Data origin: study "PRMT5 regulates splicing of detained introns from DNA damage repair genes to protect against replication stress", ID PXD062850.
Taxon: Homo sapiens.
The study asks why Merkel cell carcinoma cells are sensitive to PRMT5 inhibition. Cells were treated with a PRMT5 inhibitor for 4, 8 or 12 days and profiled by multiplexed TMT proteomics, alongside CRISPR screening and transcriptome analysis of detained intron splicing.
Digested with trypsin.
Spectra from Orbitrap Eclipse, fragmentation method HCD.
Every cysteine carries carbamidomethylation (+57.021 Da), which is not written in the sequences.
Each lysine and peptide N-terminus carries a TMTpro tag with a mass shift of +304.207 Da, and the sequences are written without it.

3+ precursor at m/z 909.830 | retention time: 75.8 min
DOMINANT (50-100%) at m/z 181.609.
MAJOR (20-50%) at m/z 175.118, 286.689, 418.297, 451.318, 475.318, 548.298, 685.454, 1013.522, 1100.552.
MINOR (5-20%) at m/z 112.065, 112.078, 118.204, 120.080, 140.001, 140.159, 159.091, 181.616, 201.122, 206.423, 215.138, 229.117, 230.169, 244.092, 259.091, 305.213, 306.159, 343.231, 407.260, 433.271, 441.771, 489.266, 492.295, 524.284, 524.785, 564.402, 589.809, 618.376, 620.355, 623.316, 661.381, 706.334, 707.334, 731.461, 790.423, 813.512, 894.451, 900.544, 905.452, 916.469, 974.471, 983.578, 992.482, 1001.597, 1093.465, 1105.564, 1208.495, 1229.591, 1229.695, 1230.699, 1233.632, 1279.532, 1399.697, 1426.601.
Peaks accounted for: y1 175.118; y6 706.334; y8 916.469; y9 1013.522; y10 1100.552; y11 1229.591; y13 1399.697; b1 418.297; b2 475.318; b4 685.454; b5 813.512; b6 900.544; b7 1001.597; b9 1229.695; b7-H2O 983.578; intact tag 305.213; b9 iso1 1230.699
Top candidate: IGPLQSTLDVGLESPPLSVSEER - 99%
Monoisotopic mass: 2726.4663 Da | Explained intensity: 34% | Bond coverage: 14 of 22 | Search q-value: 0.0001 | Taxon: Homo sapiens | Neutral mass: 2726.468 Da | Stretches of unproven order: P3-L4, L8-D9, G11-L12, P16-L17, S18-E22